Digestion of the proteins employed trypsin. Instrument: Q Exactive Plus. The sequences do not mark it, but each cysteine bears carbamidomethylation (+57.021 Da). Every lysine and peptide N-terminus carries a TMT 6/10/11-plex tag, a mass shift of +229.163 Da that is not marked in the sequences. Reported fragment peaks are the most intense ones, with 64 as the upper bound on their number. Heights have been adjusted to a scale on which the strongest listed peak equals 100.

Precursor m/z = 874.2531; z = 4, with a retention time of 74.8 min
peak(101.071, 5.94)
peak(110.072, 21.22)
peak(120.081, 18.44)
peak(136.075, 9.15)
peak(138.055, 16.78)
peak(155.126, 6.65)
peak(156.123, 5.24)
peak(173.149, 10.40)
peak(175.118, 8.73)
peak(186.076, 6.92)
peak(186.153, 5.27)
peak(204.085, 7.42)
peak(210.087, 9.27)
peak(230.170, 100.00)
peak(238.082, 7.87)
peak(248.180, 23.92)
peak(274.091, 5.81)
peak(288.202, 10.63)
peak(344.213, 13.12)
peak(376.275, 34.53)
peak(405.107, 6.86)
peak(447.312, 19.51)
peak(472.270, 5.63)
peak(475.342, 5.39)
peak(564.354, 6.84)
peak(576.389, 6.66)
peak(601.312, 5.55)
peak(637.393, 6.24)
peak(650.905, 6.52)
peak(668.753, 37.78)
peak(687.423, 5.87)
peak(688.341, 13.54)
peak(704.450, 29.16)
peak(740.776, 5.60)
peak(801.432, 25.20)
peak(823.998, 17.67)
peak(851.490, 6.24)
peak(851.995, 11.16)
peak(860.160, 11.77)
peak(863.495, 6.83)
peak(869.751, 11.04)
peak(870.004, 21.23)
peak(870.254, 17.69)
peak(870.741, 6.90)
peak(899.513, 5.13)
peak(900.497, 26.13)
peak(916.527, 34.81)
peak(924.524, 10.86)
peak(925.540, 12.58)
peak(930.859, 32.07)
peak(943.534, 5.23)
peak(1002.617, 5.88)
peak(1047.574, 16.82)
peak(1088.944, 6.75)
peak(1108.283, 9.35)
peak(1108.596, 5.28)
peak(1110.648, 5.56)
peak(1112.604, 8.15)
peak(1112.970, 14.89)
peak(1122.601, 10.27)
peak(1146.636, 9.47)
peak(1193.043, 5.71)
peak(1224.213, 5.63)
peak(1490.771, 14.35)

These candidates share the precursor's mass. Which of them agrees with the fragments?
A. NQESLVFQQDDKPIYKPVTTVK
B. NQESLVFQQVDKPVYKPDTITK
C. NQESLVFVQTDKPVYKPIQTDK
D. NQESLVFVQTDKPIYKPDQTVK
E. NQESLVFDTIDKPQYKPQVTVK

D, NQESLVFVQTDKPIYKPDQTVK. How many b and y ions match? 11 for A, 9 for B, 18 for C, 24 for D and 11 for E.

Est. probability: 0.90
Annotation: immonium Q (101.071), immonium F (120.081), immonium Y (136.075), intact tag (230.170), b1+ (344.213), y1+ (376.275), b2+ (472.270), y2+ (475.342), y3+ (576.389), b3+ (601.312), y7++ (637.393), y11+++ (668.753), y4-NH3+ (687.423), b4+ (688.341), y4+ (704.450), y13+++ (740.776), b5+ (801.432), y10++ (823.998), b16+++ (860.160), precursor-H2O++++ (869.751), precursor-NH3++++ (870.004), precursor-NH3++++ isotope (870.254), y6-NH3+ (899.513), b6+ (900.497), y6+ (916.527), b12++ (924.524), b18+++ (930.859), y11++ (1002.617), b7+ (1047.574), y13++ (1110.648), b8+ (1146.636), y15++ (1224.213), b11+ (1490.771)